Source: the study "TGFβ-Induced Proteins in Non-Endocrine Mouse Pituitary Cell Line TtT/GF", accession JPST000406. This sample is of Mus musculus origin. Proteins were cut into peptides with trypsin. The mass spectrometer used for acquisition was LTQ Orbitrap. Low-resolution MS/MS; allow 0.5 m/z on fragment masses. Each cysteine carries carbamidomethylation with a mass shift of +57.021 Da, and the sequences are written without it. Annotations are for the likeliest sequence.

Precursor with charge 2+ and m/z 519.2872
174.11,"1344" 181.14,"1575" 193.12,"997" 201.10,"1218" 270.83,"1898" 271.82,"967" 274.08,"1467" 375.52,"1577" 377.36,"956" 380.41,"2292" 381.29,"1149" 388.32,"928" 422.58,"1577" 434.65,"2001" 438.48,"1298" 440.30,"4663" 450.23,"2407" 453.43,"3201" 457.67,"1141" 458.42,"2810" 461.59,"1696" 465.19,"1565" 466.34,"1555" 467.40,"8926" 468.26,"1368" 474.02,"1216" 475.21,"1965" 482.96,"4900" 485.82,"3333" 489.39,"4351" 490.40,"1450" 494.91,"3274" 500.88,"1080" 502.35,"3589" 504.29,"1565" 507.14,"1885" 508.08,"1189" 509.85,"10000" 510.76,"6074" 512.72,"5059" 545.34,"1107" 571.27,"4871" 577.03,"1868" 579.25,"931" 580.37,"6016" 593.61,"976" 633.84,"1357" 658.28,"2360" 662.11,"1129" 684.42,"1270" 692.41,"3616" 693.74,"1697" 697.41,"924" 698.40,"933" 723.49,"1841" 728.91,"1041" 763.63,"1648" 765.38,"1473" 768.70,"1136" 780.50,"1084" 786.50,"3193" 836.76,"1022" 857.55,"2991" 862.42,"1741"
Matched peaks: 181.14 y1+, 380.41 y3+, 467.40 y4+, 580.37 y5+, 458.42 b5+, 571.27 b6+, 658.28 b7+, 786.50 b8+, 857.55 b9+, 440.30 y8++ or b5-H2O+, 468.26 y4+ 13C
Interpretation: SAADLISQAR[+6.0201] - 99%
Formula: C36[13C]6H74N14O16
Calculated monoisotopic mass: 1036.5609 Da
Mass error: -1.0 ppm
Explained intensity: 28%
Source protein: Dihydropyrimidinase-related protein 3 (Dpysl3, Q62188)
Species: Mus musculus
Order not fixed by the main ion series: S1-L5